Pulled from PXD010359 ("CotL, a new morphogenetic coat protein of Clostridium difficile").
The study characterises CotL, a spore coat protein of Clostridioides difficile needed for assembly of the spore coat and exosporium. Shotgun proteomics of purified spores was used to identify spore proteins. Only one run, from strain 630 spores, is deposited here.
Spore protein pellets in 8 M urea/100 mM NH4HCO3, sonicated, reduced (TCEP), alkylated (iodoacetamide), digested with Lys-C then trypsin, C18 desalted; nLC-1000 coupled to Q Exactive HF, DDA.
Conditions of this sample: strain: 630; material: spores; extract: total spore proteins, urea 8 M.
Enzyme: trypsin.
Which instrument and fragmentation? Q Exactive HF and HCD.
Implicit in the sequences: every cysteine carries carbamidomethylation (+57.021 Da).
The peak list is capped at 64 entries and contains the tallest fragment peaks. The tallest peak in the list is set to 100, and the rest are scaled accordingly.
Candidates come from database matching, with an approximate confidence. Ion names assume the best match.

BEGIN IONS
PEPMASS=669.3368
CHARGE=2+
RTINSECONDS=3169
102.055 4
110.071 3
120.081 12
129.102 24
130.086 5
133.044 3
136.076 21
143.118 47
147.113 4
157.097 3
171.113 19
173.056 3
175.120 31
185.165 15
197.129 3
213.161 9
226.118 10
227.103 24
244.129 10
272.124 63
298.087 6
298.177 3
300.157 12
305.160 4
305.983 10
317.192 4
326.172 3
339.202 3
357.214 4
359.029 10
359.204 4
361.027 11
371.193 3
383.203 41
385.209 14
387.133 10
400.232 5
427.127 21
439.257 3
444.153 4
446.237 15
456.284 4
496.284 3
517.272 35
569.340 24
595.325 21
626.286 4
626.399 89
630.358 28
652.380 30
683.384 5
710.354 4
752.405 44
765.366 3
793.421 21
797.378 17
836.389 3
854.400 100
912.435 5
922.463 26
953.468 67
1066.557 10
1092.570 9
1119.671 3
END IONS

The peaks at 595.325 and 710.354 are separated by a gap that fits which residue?
Difference 115.029, in line with aspartate (D) (residue mass 115.027).

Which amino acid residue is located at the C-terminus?
The residue is arginine (R).

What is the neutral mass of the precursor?
Using (m/z − 1.00728) × 2, the mass is 1336.659 Da.

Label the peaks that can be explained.
120.08 is imm F; 173.06 is b2; 175.12 is y1; 244.13 is a3; 272.12 is b3; 305.16 is y2-NH3; 357.21 is a4; 385.21 is b4; 595.33 is y5; 710.35 is y6; 797.38 is y7; 836.39 is y8-H2O; 854.40 is y8; 953.47 is y9; 1066.56 is y10

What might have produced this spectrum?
{"GDVIVGSDTTAFR": "high, 99%"}

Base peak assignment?
mz=854.400; ion=y8; description=the last 8 residues (GSDTTAFR), charge 1+